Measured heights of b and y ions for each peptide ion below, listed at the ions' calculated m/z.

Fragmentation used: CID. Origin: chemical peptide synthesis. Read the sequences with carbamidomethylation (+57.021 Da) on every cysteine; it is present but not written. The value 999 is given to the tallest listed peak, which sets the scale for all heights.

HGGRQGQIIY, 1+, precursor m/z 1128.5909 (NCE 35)
408.210 140 <b4> / 536.269 40 <b5> / 593.290 110 <b6> /
721.349 160 <b7> / 834.433 320 <b8> / 877.489 120 <y7> /
934.510 280 <y8> / 947.517 999 <b9> / 991.532 160 <y9>

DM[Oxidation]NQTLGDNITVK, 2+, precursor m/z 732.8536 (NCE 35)
246.181 49 <y2> / 263.070 49 <b2> / 347.229 164 <y3> /
373.706 16 <y7(2+)> / 377.113 65 <b3> / 430.248 49 <y8(2+)> /
460.313 82 <y4> / 480.772 16 <y9(2+)> / 505.171 197 <b4> /
574.356 164 <y5> / 601.822 197 <y11(2+)> / 606.219 180 <b5> /
675.340 164 <y12(2+)> / 689.383 229 <y6> / 719.303 360 <b6> /
746.404 999 <y7> / 776.324 65 <b7> / 859.488 377 <y8> /
891.351 65 <b8> / 960.536 590 <y9> / 1005.394 966 <b9> /
1088.595 98 <y10> / 1118.478 197 <b10> / 1202.638 164 <y11> /
1219.526 65 <b11> / 1318.594 246 <b12>

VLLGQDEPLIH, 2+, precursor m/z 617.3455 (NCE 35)
213.160 150 <b2> / 269.161 20 <y2> / 326.244 70 <b3> /
383.265 30 <b4> / 426.217 50 <y7(2+)> / 454.727 20 <y8(2+)> /
479.298 280 <y4> / 511.324 999 <b5> / 567.811 150 <y10(2+)> /
608.340 260 <y5> / 626.351 20 <b6> / 723.367 250 <y6> /
755.393 80 <b7> / 851.426 100 <y7> / 852.446 30 <b8> /
908.447 460 <y8> / 965.530 10 <b9> / 1021.531 290 <y9> /
1078.614 60 <b10>

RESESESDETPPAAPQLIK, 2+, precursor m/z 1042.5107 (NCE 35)
373.281 70 <y3> / 467.790 10 <y9(2+)> / 501.340 20 <y4> /
502.226 60 <b4> / 518.313 10 <y10(2+)> / 525.205 20 <b9(2+)> /
582.835 20 <y11(2+)> / 589.258 20 <b5> / 598.392 649 <y5> /
624.255 20 <b11(2+)> / 640.348 20 <y12(2+)> / 669.429 180 <y6> /
683.864 10 <y13(2+)> / 708.300 20 <b13(2+)> / 718.300 170 <b6> /
740.466 60 <y7> / 743.818 60 <b14(2+)> / 791.902 20 <y15(2+)> /
792.345 10 <b15(2+)> / 805.332 70 <b7> / 837.519 120 <y8> /
856.374 80 <b16(2+)> / 899.939 30 <y17(2+)> / 912.916 270 <b17(2+)> /
920.359 969 <b8> / 934.572 849 <y9> / 964.460 170 <y18(2+)> /
969.458 170 <b18(2+)> / 1035.620 110 <y10> / 1049.402 140 <b9> /
1150.449 959 <b10> / 1164.662 430 <y11> / 1247.502 30 <b11> /
1279.689 10 <y12> / 1366.721 130 <y13> / 1415.592 280 <b13> /
1486.629 999 <b14> / 1582.796 50 <y15> / 1583.682 70 <b15> /
1711.741 60 <b16> / 1798.870 10 <y17> / 1824.825 50 <b17> /
1927.913 20 <y18> / 1937.909 40 <b18>